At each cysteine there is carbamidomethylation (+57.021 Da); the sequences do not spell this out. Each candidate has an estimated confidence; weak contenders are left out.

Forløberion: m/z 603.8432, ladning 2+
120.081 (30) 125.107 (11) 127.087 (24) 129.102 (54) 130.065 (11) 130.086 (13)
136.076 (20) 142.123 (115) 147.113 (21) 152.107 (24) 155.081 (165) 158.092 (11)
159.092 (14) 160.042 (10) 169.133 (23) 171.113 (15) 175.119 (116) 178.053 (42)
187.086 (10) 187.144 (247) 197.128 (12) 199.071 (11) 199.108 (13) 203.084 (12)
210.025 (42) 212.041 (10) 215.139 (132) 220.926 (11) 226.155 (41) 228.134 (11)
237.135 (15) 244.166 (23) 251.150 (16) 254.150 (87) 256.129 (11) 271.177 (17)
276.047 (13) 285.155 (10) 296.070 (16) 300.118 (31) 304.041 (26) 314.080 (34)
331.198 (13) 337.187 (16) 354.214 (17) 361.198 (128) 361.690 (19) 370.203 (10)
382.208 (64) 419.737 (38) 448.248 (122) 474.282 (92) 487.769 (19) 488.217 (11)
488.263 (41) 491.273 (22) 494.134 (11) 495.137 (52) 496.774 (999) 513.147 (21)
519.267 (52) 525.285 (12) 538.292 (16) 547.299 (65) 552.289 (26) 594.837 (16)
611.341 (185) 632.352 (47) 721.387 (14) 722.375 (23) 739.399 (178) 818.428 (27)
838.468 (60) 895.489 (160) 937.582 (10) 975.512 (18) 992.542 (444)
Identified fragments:
* 496.774 = y8++
* 992.542 = y8
* 187.144 = a2
* 611.341 = y4
* 739.399 = y5
* 155.081 = PG internal
* 895.489 = y7
* 215.139 = b2
* 361.198 = y2
* 448.248 = y7++
* 175.119 = y1
* 474.282 = y3
* 254.150 = PGV internal
* 547.299 = y9++
* 382.208 = PGVQ internal
* 838.468 = y6
* 519.267 = PGVQH internal
* 632.352 = PGVQHL internal
* 488.263 = y8-NH3++
* 419.737 = y6++
* 127.087 = PG-CO internal
* 722.375 = y5-NH3
* 361.690 = y5-NH3++
* 975.512 = y8-NH3
* 538.292 = y9-H2O++
* 251.150 = HL internal
* 594.837 = p-H2O++
* 171.113 = TP-CO internal
* 159.092 = W immonium
* 199.108 = TP internal
* 197.128 = b2-H2O
* 228.134 = VQ internal
* 158.092 = y1-NH3
* 256.129 = TPG internal
* 370.203 = y5++
* 285.155 = GVQ internal
Putative peptide: ITPGVQHLWR
Reliability: 0.99
Molecular formula: C56H87N17O13 | Theoretical neutral mass: 1205.6669 Da | Mass error: +4.1 ppm | Share of listed intensity explained: 79% | Protein match: NACHT, LRR and PYD domains-containing protein 5 (NLRP5, P59047) | Organism: Homo sapiens | Precursor neutral mass: 1205.672 Da | Specificity: one end was not made by the enzyme | Stretches of unproven order: none

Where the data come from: The origin of the sample is Homo sapiens. Experimental condition: material: oocyte (single cell); time: metaphase II; treatment: in vivo maturation. Proteins were cut into peptides with trypsin. The mass spectrometer used was Q Exactive HF, with HCD as the fragmentation method.